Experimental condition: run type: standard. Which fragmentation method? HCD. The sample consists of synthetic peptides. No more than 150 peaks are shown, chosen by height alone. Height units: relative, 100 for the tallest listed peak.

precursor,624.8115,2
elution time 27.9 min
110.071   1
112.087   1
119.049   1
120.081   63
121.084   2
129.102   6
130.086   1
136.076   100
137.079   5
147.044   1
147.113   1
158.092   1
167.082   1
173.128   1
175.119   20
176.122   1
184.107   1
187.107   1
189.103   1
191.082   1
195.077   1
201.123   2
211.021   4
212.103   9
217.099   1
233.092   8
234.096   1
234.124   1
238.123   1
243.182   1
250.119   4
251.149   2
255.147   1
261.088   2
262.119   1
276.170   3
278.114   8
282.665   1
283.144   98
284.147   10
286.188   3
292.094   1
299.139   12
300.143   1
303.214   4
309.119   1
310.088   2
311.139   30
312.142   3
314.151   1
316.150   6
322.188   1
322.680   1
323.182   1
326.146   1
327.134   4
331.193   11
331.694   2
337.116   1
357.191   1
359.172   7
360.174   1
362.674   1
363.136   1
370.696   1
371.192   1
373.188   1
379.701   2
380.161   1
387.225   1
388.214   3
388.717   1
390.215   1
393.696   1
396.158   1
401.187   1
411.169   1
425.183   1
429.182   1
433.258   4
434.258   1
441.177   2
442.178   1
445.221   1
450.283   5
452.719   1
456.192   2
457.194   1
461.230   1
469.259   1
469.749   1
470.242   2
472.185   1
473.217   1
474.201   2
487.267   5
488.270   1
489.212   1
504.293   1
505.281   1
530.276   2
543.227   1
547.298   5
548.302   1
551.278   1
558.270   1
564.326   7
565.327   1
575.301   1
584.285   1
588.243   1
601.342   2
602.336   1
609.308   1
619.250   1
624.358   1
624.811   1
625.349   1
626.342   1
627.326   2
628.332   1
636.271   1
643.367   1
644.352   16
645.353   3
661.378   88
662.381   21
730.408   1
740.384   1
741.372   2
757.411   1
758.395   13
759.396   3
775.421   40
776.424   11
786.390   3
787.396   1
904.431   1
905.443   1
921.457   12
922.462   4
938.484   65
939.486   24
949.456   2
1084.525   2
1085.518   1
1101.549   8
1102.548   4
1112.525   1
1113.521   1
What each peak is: 112.087 (imm R-NH3) | 120.081 (imm F) | 121.084 (imm F isotope) | 136.076 (imm Y) | 137.079 (imm Y isotope) | 158.092 (y1-NH3) | 175.119 (y1) | 176.122 (y1 isotope) | 184.107 (internal-NP-CO) | 212.103 (internal-NP) | 234.124 (internal-NF-CO) | 250.119 (internal-YN-CO) | 262.119 (internal-NF) | 276.170 (internal-FK) | 278.114 (internal-YN) | 282.665 (y4++) | 283.144 (a2) | 284.147 (a2 isotope) | 286.188 (y2-NH3) | 299.139 (internal-YY-CO) | 300.143 (internal-YY-CO isotope) | 303.214 (y2) | 311.139 (b2) | 312.142 (b2 isotope) | 322.680 (y5-NH3++) | 323.182 (y5-NH3++ isotope) | 326.146 (internal-NPN) | 327.134 (internal-YY) | 331.193 (y5++) | 331.694 (y5++ isotope) | 359.172 (internal-PNF) | 360.174 (internal-PNF isotope) | 379.701 (y6-NH3++) | 388.214 (y6++) | 388.717 (y6++ isotope) | 390.215 (internal-NFK) | 433.258 (y3-NH3) | 434.258 (y3-NH3 isotope) | 441.177 (internal-YYN) | 442.178 (internal-YYN isotope) | 450.283 (y3) | 456.192 (b3-H2O) | 457.194 (b3-H2O isotope) | 461.230 (y7-NH3++) | 469.749 (y7++) | 473.217 (internal-NPNF) | 474.201 (b3) | 487.267 (internal-PNFK) | 488.270 (internal-PNFK isotope) | 489.212 (internal-YNPN) | 547.298 (y4-NH3) | 548.302 (y4-NH3 isotope) | 551.278 (y8++) | 564.326 (y4) | 565.327 (y4 isotope) | 588.243 (b4) | 624.811 (p++) | 644.352 (y5-NH3) | 645.353 (y5-NH3 isotope) | 661.378 (y5) | 662.381 (y5 isotope) | 758.395 (y6-NH3) | 759.396 (y6-NH3 isotope) | 775.421 (y6) | 776.424 (y6 isotope) | 921.457 (y7-NH3) | 922.462 (y7-NH3 isotope) | 938.484 (y7) | 939.486 (y7 isotope) | 1084.525 (y8-NH3) | 1101.549 (y8) | 1102.548 (y8 isotope)
Hits:
1) FYYNPNFKR - 99%
Mods: none
Molecular formula: C61H81N15O14
Bonds covered: 8 of 8